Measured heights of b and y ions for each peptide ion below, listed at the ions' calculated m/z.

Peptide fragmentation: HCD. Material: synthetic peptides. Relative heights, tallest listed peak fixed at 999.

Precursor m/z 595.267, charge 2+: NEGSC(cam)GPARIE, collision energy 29
BEGIN PEAKS
148.060 | 20 <y1>
244.093 | 430 <b2>
261.145 | 40 <y2>
301.114 | 100 <b3>
388.146 | 100 <b4>
401.697 | 50 <y7 2+>
417.246 | 30 <y3>
465.198 | 50 <b9 2+>
585.336 | 280 <y5>
642.357 | 500 <y6>
802.388 | 380 <y7>
889.420 | 180 <y8>
929.389 | 50 <b9>
946.441 | 999 <y9>
END PEAKS

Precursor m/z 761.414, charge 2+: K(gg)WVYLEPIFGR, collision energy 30
BEGIN PEAKS
175.119 | 20 <y1>
232.140 | 50 <y2>
379.209 | 70 <y3>
429.224 | 220 <b2>
528.293 | 430 <b3>
589.346 | 480 <y5>
691.356 | 100 <b4>
718.388 | 300 <y6>
804.440 | 70 <b5>
831.472 | 350 <y7>
933.483 | 120 <b6>
994.536 | 999 <y8>
1093.604 | 999 <y9>
1279.683 | 180 <y10>
END PEAKS

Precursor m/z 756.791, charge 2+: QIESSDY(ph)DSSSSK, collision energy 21
BEGIN PEAKS
147.113 | 30 <y1>
234.145 | 110 <y2>
242.150 | 529 <b2>
321.177 | 150 <y3>
371.193 | 240 <b3>
408.209 | 100 <y4>
458.225 | 50 <b4>
495.241 | 170 <y5>
545.257 | 30 <b5>
571.698 | 729 <y10 2+>
610.268 | 190 <y6>
636.219 | 659 <y11 2+>
692.761 | 80 <y12 2+>
853.298 | 220 <y7>
968.324 | 470 <y8>
1055.356 | 709 <y9>
1142.389 | 999 <y10>
1271.431 | 599 <y11>
1366.468 | 30 <b12>
END PEAKS

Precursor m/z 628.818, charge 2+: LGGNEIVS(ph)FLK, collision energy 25
BEGIN PEAKS
147.113 | 519 <y1>
171.113 | 310 <b2>
228.134 | 150 <b3>
260.197 | 150 <y2>
342.177 | 290 <b4>
407.265 | 270 <y3>
471.220 | 589 <b5>
543.765 | 280 <y9 2+>
572.276 | 380 <y10 2+>
574.264 | 999 <y4>
584.304 | 380 <b6>
673.332 | 699 <y5>
683.372 | 340 <b7>
786.416 | 809 <y6>
915.459 | 290 <y7>
1029.502 | 180 <y8>
1086.523 | 380 <y9>
1110.523 | 130 <b10>
1143.545 | 669 <y10>
END PEAKS

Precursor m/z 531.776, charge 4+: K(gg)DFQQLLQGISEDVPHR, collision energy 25
BEGIN PEAKS
175.119 | 90 <y1>
205.119 | 80 <y3 2+>
254.653 | 50 <y4 2+>
312.178 | 50 <y2>
317.153 | 140 <b4 2+>
358.172 | 90 <b2>
376.688 | 20 <y6 2+>
379.860 | 80 <y10 3+>
381.182 | 410 <b5 2+>
409.231 | 989 <y3>
417.554 | 140 <y11 3+>
420.204 | 350 <y7 2+>
437.725 | 529 <b6 2+>
455.249 | 30 <y12 3+>
476.746 | 110 <y8 2+>
494.267 | 170 <b7 2+>
505.257 | 869 <y9 2+>
508.299 | 270 <y4>
558.296 | 50 <b8 2+>
569.286 | 999 <y10 2+>
586.807 | 60 <b9 2+>
623.326 | 220 <y5>
625.828 | 789 <y11 2+>
633.299 | 260 <b4>
643.349 | 20 <b10 2+>
682.370 | 240 <y12 2+>
746.399 | 110 <y13 2+>
752.369 | 160 <y6>
761.358 | 919 <b5>
808.899 | 20 <b13 2+>
839.401 | 639 <y7>
858.434 | 70 <b14 2+>
874.442 | 799 <b6>
952.485 | 70 <y8>
987.526 | 150 <b7>
1009.506 | 230 <y9>
1115.584 | 20 <b8>
END PEAKS

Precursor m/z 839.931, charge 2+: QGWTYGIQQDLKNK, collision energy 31
BEGIN PEAKS
147.113 | 163 <y1>
186.087 | 306 <b2>
261.156 | 530 <y2>
372.167 | 469 <b3>
389.251 | 326 <y3>
473.214 | 143 <b4>
502.335 | 367 <y4>
522.296 | 102 <y9 2+>
603.828 | 143 <y10 2+>
617.362 | 224 <y5>
654.351 | 102 <y11 2+>
745.420 | 204 <y6>
747.391 | 204 <y12 2+>
766.878 | 102 <b13 2+>
775.902 | 122 <y13 2+>
873.479 | 347 <y7>
986.563 | 122 <y8>
1043.584 | 999 <y9>
1206.648 | 612 <y10>
1307.695 | 530 <y11>
1493.775 | 82 <y12>
END PEAKS

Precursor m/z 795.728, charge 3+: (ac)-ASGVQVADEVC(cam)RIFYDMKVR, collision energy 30
BEGIN PEAKS
175.119 | 60 <y1>
201.087 | 30 <b2>
258.108 | 330 <b3>
357.177 | 320 <b4>
485.235 | 50 <b5>
533.323 | 110 <y4>
584.304 | 70 <b6>
648.350 | 30 <y5>
694.352 | 30 <y10 2+>
743.887 | 60 <y11 2+>
808.408 | 120 <y12 2+>
811.413 | 70 <y6>
865.921 | 160 <y13 2+>
901.440 | 899 <y14 2+>
950.974 | 659 <y15 2+>
958.482 | 40 <y7>
1015.003 | 999 <y16 2+>
1064.537 | 70 <y17 2+>
1093.048 | 90 <y18 2+>
1136.564 | 60 <y19 2+>
END PEAKS

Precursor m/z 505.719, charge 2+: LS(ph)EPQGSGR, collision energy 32
BEGIN PEAKS
175.119 | 20 <y1>
232.140 | 30 <y2>
281.090 | 20 <b2>
301.156 | 739 <y6 2+>
319.172 | 30 <y3>
376.194 | 270 <y4>
504.252 | 120 <y5>
601.305 | 999 <y6>
730.348 | 70 <y7>
897.346 | 10 <y8>
END PEAKS

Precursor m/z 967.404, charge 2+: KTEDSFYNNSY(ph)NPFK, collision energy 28
BEGIN PEAKS
147.113 | 230 <y1>
230.150 | 140 <b2>
294.181 | 150 <y2>
359.193 | 140 <b3>
391.234 | 999 <y3>
474.219 | 490 <b4>
505.277 | 300 <y4>
561.251 | 100 <b5>
708.320 | 230 <b6>
715.269 | 20 <b11 2+>
748.307 | 140 <y5>
772.290 | 30 <b12 2+>
835.339 | 290 <y6>
871.383 | 270 <b7>
894.351 | 20 <b14 2+>
903.356 | 20 <y14 2+>
949.382 | 310 <y7>
985.426 | 140 <b8>
1063.424 | 480 <y8>
1099.469 | 120 <b9>
1186.501 | 60 <b10>
1226.488 | 539 <y9>
1373.556 | 160 <y10>
1429.531 | 90 <b11>
1460.588 | 320 <y11>
1543.574 | 310 <b12>
1575.615 | 130 <y12>
1704.658 | 80 <y13>
1787.695 | 50 <b14>
1805.705 | 110 <y14>
END PEAKS

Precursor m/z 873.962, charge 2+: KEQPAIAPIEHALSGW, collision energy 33
BEGIN PEAKS
205.097 | 200 <y1>
258.145 | 170 <b2>
262.119 | 210 <y2>
349.151 | 150 <y3>
386.203 | 789 <b3>
418.237 | 30 <b8 2+>
462.235 | 60 <y4>
483.256 | 20 <b4>
505.259 | 10 <y9 2+>
533.272 | 60 <y5>
539.301 | 70 <b10 2+>
554.293 | 120 <b5>
597.319 | 30 <y11 2+>
607.830 | 999 <b11 2+>
643.349 | 989 <b12 2+>
667.377 | 350 <b6>
670.331 | 300 <y6>
681.364 | 40 <y13 2+>
699.891 | 260 <b13 2+>
738.414 | 370 <b7>
743.407 | 140 <b14 2+>
745.394 | 10 <y14 2+>
771.917 | 100 <b15 2+>
799.373 | 110 <y7>
912.457 | 30 <y8>
948.551 | 90 <b9>
1009.510 | 450 <y9>
1077.594 | 350 <b10>
1080.547 | 270 <y10>
1193.631 | 60 <y11>
1214.653 | 60 <b11>
1264.668 | 50 <y12>
1285.690 | 40 <b12>
1361.721 | 260 <y13>
END PEAKS

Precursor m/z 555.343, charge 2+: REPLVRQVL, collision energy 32
BEGIN PEAKS
286.151 | 400 <b2>
376.232 | 400 <b6 2+>
440.262 | 400 <b7 2+>
489.796 | 200 <b8 2+>
595.356 | 400 <b5>
824.535 | 999 <y7>
953.578 | 200 <y8>
END PEAKS

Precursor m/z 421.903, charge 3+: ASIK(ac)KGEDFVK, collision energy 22
BEGIN PEAKS
147.113 | 50 <y1>
159.076 | 160 <b2>
246.181 | 20 <y2>
393.250 | 30 <y3>
411.721 | 50 <y7 2+>
496.774 | 549 <y8 2+>
508.277 | 30 <y4>
553.316 | 999 <y9 2+>
596.832 | 999 <y10 2+>
694.341 | 80 <y6>
822.436 | 80 <y7>
992.541 | 20 <y8>
END PEAKS

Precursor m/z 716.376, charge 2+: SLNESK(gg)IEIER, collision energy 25
BEGIN PEAKS
175.119 | 190 <y1>
201.123 | 150 <b2>
304.162 | 210 <y2>
315.166 | 120 <b3>
417.246 | 240 <y3>
444.209 | 130 <b4>
451.259 | 20 <y6 2+>
494.775 | 50 <y7 2+>
508.256 | 30 <b8 2+>
531.241 | 50 <b5>
546.288 | 390 <y4>
559.296 | 80 <y8 2+>
616.318 | 899 <y9 2+>
659.372 | 999 <y5>
672.859 | 90 <y10 2+>
773.379 | 100 <b6>
886.463 | 120 <b7>
901.510 | 290 <y6>
988.542 | 599 <y7>
1015.505 | 80 <b8>
1117.585 | 320 <y8>
1128.589 | 70 <b9>
1231.628 | 280 <y9>
1257.632 | 50 <b10>
END PEAKS

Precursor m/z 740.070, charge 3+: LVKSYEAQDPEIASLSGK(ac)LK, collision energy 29
BEGIN PEAKS
147.113 | 60 <y1>
213.160 | 90 <b2>
260.197 | 80 <y2>
430.302 | 40 <y3>
487.324 | 260 <y4>
517.761 | 50 <b9 2+>
574.356 | 599 <y5>
591.350 | 20 <b5>
592.848 | 250 <y11 2+>
630.809 | 80 <b11 2+>
687.440 | 260 <y6>
720.393 | 110 <b6>
722.870 | 20 <b13 2+>
774.472 | 749 <y7>
791.430 | 90 <b7>
845.509 | 999 <y8>
919.488 | 100 <b8>
958.593 | 320 <y9>
1034.515 | 480 <b9>
1087.636 | 80 <y10>
1184.688 | 190 <y11>
1260.611 | 300 <b11>
1299.715 | 50 <y12>
END PEAKS